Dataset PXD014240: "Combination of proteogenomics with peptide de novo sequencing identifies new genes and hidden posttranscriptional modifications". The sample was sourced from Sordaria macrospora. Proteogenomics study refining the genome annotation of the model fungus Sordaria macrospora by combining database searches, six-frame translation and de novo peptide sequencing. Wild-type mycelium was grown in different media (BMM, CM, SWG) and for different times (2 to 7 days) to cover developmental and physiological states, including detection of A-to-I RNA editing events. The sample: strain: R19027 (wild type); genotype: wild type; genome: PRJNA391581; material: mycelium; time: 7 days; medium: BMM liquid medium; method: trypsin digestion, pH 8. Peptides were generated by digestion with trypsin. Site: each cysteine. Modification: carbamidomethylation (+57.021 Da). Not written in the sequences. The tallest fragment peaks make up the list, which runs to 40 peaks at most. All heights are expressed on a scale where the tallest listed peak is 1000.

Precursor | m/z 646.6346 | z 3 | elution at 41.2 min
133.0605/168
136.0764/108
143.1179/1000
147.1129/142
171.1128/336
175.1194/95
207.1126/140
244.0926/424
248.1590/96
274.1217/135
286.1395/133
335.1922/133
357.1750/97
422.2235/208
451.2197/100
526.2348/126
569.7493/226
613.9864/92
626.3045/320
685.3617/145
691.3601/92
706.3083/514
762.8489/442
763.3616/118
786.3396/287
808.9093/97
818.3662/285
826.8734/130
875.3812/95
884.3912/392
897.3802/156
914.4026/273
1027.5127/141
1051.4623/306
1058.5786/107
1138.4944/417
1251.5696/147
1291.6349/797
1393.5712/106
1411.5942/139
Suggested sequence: GLDQLCLSHQCGFSSTK (99%)
Modifications: only the fixed ones | Elemental formula: C80H128N24O28S2 | Calculated monoisotopic mass: 1936.8771 Da | Error: +2.5 ppm | Protein: Cobalamin-independent methionine synthase MetE C-terminal/archaeal domain-containing protein (SMACR_06023, A0A8S8ZCZ2) | Organism: Sordaria macrospora | Observed mass: 1936.882 Da | Order taken from the database: G1-L2, C11-F13
Ion assignments:
143.1179 → a2
147.1129 → y1
171.1128 → b2
244.0926 → internal DQ
248.1590 → y2
274.1217 → internal LC
286.1395 → b3
335.1922 → y3
357.1750 → internal LDQ
422.2235 → y4
526.2348 → y9(2+)
569.7493 → y10(2+)
706.3083 → y12(2+)
762.8489 → y13(2+)
786.3396 → y7
818.3662 → y14-NH3(2+)
826.8734 → y14(2+)
875.3812 → y15-H2O(2+)
884.3912 → y15(2+)
897.3802 → y8-NH3
914.4026 → y8
1051.4623 → y9
1138.4944 → y10
1251.5696 → y11
1411.5942 → y12